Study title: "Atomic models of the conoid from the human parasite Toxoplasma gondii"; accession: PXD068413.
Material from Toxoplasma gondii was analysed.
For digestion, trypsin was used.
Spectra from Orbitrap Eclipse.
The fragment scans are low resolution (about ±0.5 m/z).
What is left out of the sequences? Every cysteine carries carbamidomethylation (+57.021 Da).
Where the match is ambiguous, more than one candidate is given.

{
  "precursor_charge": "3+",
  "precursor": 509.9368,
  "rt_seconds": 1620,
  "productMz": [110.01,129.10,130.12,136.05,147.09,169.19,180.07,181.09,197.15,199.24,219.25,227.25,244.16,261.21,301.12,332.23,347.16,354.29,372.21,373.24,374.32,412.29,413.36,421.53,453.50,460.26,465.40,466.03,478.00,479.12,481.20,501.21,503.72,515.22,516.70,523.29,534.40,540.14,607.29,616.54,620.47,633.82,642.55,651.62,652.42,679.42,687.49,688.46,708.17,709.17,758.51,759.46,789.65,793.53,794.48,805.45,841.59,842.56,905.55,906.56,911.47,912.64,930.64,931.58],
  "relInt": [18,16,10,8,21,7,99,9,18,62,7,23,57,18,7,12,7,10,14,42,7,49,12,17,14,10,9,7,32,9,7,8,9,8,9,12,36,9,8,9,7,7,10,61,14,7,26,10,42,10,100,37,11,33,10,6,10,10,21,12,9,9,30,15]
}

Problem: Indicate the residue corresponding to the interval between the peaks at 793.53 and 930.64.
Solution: Observed difference: 137.11. Matching residue: histidine (H). Residue mass: 137.06.

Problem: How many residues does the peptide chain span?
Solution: A total of 13 residues.

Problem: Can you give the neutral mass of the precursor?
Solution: Neutral mass: 1526.789 Da; formula: (m/z − 1.00728) × 3.

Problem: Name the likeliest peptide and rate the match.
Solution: LLAYHHGLYSPEK [99%]

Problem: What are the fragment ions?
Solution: 110.01 is immonium H | 136.05 is immonium Y | 147.09 is y1 | 199.24 is a2 | 227.25 is b2 | 373.24 is y3 | 374.32 is y3 isotope | 453.50 is b8++ | 460.26 is y4 | 466.03 is y8++ | 534.40 is y9++ | 642.55 is y11-H2O++ | 651.62 is y11++ | 708.17 is y12++ | 793.53 is y7 | 794.48 is y7 isotope | 905.55 is b8 | 906.56 is b8 isotope | 930.64 is y8 | 931.58 is y8 isotope

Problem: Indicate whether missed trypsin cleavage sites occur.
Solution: Count: 0.